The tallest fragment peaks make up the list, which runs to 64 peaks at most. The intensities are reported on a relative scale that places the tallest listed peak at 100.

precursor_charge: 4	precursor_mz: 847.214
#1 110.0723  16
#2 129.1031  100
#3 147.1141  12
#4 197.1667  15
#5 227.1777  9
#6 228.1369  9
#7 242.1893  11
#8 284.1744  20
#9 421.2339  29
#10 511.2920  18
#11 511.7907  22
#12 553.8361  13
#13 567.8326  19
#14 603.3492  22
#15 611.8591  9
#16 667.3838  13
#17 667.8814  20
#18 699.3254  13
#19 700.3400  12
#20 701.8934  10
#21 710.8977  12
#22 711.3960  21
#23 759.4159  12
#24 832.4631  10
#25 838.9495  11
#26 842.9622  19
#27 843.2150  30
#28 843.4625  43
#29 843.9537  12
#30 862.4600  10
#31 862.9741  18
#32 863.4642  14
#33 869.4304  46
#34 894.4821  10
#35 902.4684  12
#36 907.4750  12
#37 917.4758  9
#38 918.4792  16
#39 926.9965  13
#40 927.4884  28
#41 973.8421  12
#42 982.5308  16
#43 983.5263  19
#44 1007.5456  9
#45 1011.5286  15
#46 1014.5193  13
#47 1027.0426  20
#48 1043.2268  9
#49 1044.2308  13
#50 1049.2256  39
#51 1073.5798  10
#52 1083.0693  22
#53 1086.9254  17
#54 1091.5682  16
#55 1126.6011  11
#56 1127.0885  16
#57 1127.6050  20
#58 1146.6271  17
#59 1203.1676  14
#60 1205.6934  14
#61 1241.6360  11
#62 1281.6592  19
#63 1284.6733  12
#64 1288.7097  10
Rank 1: KIILVDHSDLAQSLENLSKGELIGIYDHHK
Match probability: 90%
Other contenders: none
Matched intensity: 55%; Cleavages seen: 15 of 29; From protein: inorganic diphosphatase (C3Y92_11915, A0A4P6HRG7); Measured neutral mass: 3384.827 Da; Order not shown by the fragments: K1-I2, I3-D9, N16-K19, G20-L22, G24-I25, Y26-D27
Peak annotations:
- Imm-H, 110.07
- y1-H2O+, 129.10
- y1+, 147.11
- b2+, 242.19
- y2+, 284.17
- y3+, 421.23
- b9++, 511.29
- b9++ isotope, 511.79
- b10++, 567.83
- b11++, 603.35
- b12++, 667.38
- b12++ isotope, 667.88
- y5+, 699.33
- b13-H2O++, 701.89
- b13++, 710.90
- precursor-NH3++++, 842.96
- precursor-NH3++++ isotope, 843.22
- precursor-NH3++++ 2nd isotope, 843.46
- y15++, 862.46
- y7+, 869.43
- y16-NH3++, 918.48
- y16++, 927.00
- y8+, 982.53
- y17++, 983.53
- y18++, 1027.04
- y20++, 1126.60
- b11+, 1205.69
- y11+, 1281.66

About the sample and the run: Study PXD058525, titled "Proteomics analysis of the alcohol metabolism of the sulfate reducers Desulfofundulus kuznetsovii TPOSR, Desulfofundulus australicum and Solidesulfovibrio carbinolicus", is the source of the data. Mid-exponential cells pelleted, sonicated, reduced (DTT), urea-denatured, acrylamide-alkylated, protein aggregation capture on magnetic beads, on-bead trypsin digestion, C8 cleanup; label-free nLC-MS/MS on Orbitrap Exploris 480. Recorded for this sample: material: cells; genotype: wild type; treatment: electron donor: ethanol; dose: 20 mM; medium: sulfate basal medium with cobalt and vitamin B12; time: mid-exponential phase. The protein sample was treated with trypsin for digestion. Instrument: Orbitrap Exploris 480, HCD.